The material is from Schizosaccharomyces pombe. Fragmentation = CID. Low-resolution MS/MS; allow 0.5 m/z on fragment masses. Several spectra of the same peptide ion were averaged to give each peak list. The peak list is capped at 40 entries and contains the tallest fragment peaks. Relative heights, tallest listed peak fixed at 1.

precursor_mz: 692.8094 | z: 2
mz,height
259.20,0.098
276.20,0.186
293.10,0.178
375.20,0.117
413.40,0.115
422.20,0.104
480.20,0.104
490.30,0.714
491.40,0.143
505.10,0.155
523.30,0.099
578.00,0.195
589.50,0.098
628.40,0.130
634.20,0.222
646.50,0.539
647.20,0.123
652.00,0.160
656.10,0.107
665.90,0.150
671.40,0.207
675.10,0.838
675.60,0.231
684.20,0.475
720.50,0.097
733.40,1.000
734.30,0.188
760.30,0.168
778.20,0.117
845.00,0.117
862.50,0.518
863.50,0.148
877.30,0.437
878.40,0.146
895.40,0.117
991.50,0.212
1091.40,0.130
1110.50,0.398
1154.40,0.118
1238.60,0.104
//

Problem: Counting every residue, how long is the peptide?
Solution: Number of residues: 12.

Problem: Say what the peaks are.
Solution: 276.20: y(2) +EK; 375.20: y(3) +V; 490.30: y(4) +D; 589.50: y(5) +V; 646.50: y(6) +G; 733.40: y(7) +S; 862.50: y(8) +E; 991.50: y(9) +E; 578.00: y(10)++ +Y; 523.30: b(4); 895.40: b(8); 259.20: y(2)-NH3; 634.20: b(5)-H2O; 877.30: b(8)-H2O; 1091.40: b(10)-H2O; 628.40: y(6)-H2O or y(11)++; 1238.60: b(11) or y(11)-NH3; 684.20: precursor-H2O++; 491.40: y(4) 13C; 734.30: y(7) 13C; 863.50: y(8) 13C; 878.40: b(8)-H2O 13C

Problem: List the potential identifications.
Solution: ETYEESGVDVEK
Confidence: 99%

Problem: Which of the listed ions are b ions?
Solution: b4 and b8.

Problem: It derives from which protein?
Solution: NAD-capped RNA hydrolase (SPBC1778.03c, Q9Y7J0), residues 274 to 285.

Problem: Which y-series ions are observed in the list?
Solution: y2, y3, y4, y5, y6, y7, y8, y9 and y10.